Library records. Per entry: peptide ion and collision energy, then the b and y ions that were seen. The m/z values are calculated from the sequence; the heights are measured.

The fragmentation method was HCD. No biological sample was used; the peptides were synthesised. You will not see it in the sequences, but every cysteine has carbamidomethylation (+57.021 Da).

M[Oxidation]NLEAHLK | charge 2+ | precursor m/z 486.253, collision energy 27
147.1128 26 y1
260.1969 26 y2
262.0856 74 b2
355.7134 3 y6(2+)
356.6578 7 b6(2+)
375.1697 36 b3
397.2558 19 y3
412.7349 3 y7(2+)
413.1998 2 b7(2+)
468.2929 50 y4
504.2122 9 b4
575.2494 5 b5
597.3355 100 y5
710.4196 88 y6
712.3083 18 b6
824.4625 37 y7

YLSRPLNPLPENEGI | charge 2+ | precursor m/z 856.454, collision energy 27
132.1019 1 y1
189.1234 1 y2
277.1547 1 b2
318.1660 1 y3
364.1867 1 b3
422.7374 1 b7(2+)
432.2089 5 y4
471.2638 5 b8(2+)
520.2878 6 b4
527.8058 2 b9(2+)
561.2515 1 y5
576.3322 1 b10(2+)
617.3406 1 b5
640.8535 1 b11(2+)
658.3043 61 y6
697.8750 1 b12(2+)
718.3806 1 y13(2+)
730.4246 6 b6
762.3963 7 b13(2+)
771.3883 1 y7
790.9070 2 b14(2+)
844.4676 28 b7
868.4411 10 y8
941.5203 2 b8
982.4840 2 y9
1054.6044 100 b9
1151.6571 1 b10
1192.6208 2 y11
1280.6997 8 b11
1348.7219 1 y12
1394.7427 4 b12
1435.7540 3 y13
1523.7853 1 b13
1580.8068 1 b14

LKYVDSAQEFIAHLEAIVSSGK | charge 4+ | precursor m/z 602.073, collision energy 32
147.1128 20 y1
204.1343 12 y2
242.1863 26 b2
291.1663 18 y3
378.1983 51 y4
389.2107 10 b7(2+)
477.2667 42 y5
504.3181 15 b4
520.7904 40 y10(2+)
556.3090 76 y11(2+)
590.3508 16 y6
612.8510 38 y12(2+)
619.3450 17 b5
661.3879 29 y7
686.3852 96 y13(2+)
706.3770 29 b6
750.9065 100 y14(2+)
777.4141 30 b7
790.4305 36 y8
814.9358 40 y15(2+)
903.5146 47 y9
905.4727 24 b8
1040.5735 24 y10
1111.6106 22 y11

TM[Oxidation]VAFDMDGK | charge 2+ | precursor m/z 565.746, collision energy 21
147.1128 2 y1
204.1343 11 y2
249.0903 65 b2
319.1612 3 y3
348.1588 34 b3
419.1959 15 b4
450.2017 7 y4
515.2227 11 y9(2+)
681.2913 3 b6
712.2971 28 y6
783.3342 59 y7
882.4026 100 y8
927.3586 5 b8
1029.4380 1 y9

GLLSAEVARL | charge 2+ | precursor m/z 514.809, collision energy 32
132.1019 1 y1
171.1128 26 b2
284.1969 10 b3
288.2030 4 y2
294.1792 1 y5(2+)
329.6978 1 y6(2+)
359.2401 10 y3
371.2289 3 b4
373.2138 1 y7(2+)
429.7558 1 y8(2+)
442.2660 1 b5
449.2613 1 b9(2+)
458.3085 19 y4
571.3086 1 b6
587.3511 31 y5
658.3882 43 y6
670.3770 1 b7
745.4203 100 y7
858.5043 26 y8
897.5153 1 b9

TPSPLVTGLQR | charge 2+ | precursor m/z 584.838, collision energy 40
175.1190 37 y1
199.1077 89 b2
286.1397 32 b3
287.6690 1 y5(2+)
303.1775 7 y2
383.1925 4 b4
416.2616 5 y3
442.2716 34 y8(2+)
473.2831 33 y4
485.7876 3 y9(2+)
496.2766 3 b5
534.3140 1 y10(2+)
574.3307 100 y5
595.3450 1 b6
673.3992 96 y6
786.4832 45 y7
866.4982 5 b9
883.5359 97 y8
970.5680 53 y9
1067.6207 4 y10

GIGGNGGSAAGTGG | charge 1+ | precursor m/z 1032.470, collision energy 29
234.1084 10 y3
285.1557 7 b4
291.1299 22 y4
362.1670 30 y5
399.1987 16 b5
433.2041 36 y6
456.2201 17 b6
513.2416 17 b7
520.2361 30 y7
577.2576 30 y8
600.2736 22 b8
634.2791 50 y9
671.3107 62 b9
742.3478 92 b10
748.3220 23 y10
799.3693 29 b11
805.3435 19 y11
862.3649 100 y12
900.4170 54 b12
957.4385 15 b13
975.4490 9 y13

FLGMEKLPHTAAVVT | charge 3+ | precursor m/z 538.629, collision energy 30
110.0706 2 immonium H
120.0655 66 y1
219.1339 9 y2
261.1598 16 b2
318.1812 11 b3
449.2217 2 b4
527.2811 5 b9(2+)
577.8050 10 b10(2+)
613.3235 27 b11(2+)
648.8421 100 b12(2+)
648.8527 100 y12(2+)
677.3634 1 y13(2+)
698.3763 30 b13(2+)
698.3832 30 y7
706.3593 2 b6
733.9054 1 y14(2+)
747.9105 4 b14(2+)
819.4433 5 b7
1053.5551 2 b9

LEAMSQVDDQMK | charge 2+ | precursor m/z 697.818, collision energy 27
147.1128 10 y1
243.1339 79 b2
278.1533 3 y2
314.1711 68 b3
406.2119 9 y3
445.2115 7 b4
475.7160 7 y8(2+)
521.2388 14 y4
532.2435 2 b5
541.2363 2 y9(2+)
576.7548 3 y10(2+)
636.2657 35 y5
641.2761 6 y11(2+)
660.3021 3 b6
735.3342 37 y6
759.3705 3 b7
863.3928 21 y7
950.4247 100 y8
1081.4652 42 y9
1152.5023 78 y10
1281.5449 9 y11

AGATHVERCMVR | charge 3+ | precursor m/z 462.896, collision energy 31
129.0659 21 b2
175.1190 23 y1
200.1030 8 b3
274.1874 2 y2
301.1506 1 b4
361.1834 11 y5(2+)
405.2278 2 y3
425.7047 18 y6(2+)
438.2096 3 b5
475.2390 59 y7(2+)
537.2780 1 b6
543.7684 86 y8(2+)
565.2585 5 y4
594.2922 75 y9(2+)
629.8108 50 y10(2+)
658.3215 100 y11(2+)
721.3596 2 y5

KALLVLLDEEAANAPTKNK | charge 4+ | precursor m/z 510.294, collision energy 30
147.1128 16 y1
200.1394 4 b2
258.1486 31 y7(3+)
261.1557 12 y2
294.1792 5 y5(2+)
319.7336 4 b6(2+)
386.7192 5 y7(2+)
389.2507 2 y3
422.2378 17 y8(2+)
426.3075 8 b4
457.7563 40 y9(2+)
490.2984 4 y4
522.2776 27 y10(2+)
525.3759 38 b5
586.7990 32 y11(2+)
587.3511 22 y5
638.4600 62 b6
644.3124 100 y12(2+)
658.3882 9 y6
700.8544 33 y13(2+)
751.5440 6 b7
757.3965 7 y14(2+)
772.4312 13 y7
843.4683 15 y8
866.5710 5 b8
914.5054 12 y9
1043.5480 3 y10

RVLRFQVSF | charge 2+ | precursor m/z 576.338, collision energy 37
166.0863 100 y1
253.1183 59 y2
256.1768 9 b2
263.1846 13 b4(2+)
369.2609 17 b3
400.7481 18 b6(2+)
450.2823 12 b7(2+)
493.7983 23 b8(2+)
672.4304 24 b5
896.4988 20 y7
995.5673 33 y8

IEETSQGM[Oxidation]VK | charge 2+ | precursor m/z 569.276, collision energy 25
243.1339 92 b2
372.1765 19 b3
448.2131 6 y8(2+)
450.2381 19 y4
473.2242 8 b4
512.7344 13 y9(2+)
578.2966 11 y5
665.3287 25 y6
766.3763 34 y7
895.4189 100 y8
1024.4615 22 y9

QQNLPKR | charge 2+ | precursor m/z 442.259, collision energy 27
175.1190 22 y1
257.1244 8 b2
303.2139 4 y2
314.2005 6 y5(2+)
371.1674 3 b3
378.2298 3 y6(2+)
400.2667 100 y3
484.2514 3 b4
513.3508 13 y4
627.3937 49 y5
755.4523 5 y6